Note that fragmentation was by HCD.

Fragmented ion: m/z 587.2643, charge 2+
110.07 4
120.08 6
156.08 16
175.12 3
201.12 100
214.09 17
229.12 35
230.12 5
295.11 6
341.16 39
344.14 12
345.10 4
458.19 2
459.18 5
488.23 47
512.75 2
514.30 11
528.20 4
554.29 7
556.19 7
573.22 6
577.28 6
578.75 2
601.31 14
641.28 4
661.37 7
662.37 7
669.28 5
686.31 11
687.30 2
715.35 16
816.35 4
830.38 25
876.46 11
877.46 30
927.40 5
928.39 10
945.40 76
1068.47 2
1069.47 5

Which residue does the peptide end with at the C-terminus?
Histidine (H)

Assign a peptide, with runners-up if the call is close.
1. DLDDNLFGQH | secure

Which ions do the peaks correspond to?
mz,ion
156.08,y1
341.16,y3
488.23,y4
601.31,y5
715.35,y6
830.38,y7
945.40,y8
229.12,b2
344.14,b3
459.18,b4
573.22,b5
686.31,b6
927.40,y8-H2O
928.39,y8-NH3
556.19,b5-NH3
669.28,b6-NH3
816.35,b7-NH3
201.12,a2
578.75,precursor-NH3++
345.10,internal DDN
458.19,internal LDDN
110.07,Imm-H
120.08,Imm-F

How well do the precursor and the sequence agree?
The m/z calculates to 587.2622, so the error is +3.6 ppm.

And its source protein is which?
Torsin-1A (TOR1A, O14656), residues 64 to 73.

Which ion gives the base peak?
Ion a2 is the peak at m/z 201.12: the first 2 residues (DL), charge 1+, minus CO.

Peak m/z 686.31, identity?
The ion b6 gives the peak at m/z 686.31; it corresponds to the first 6 residues (DLDDNL), charge 1+.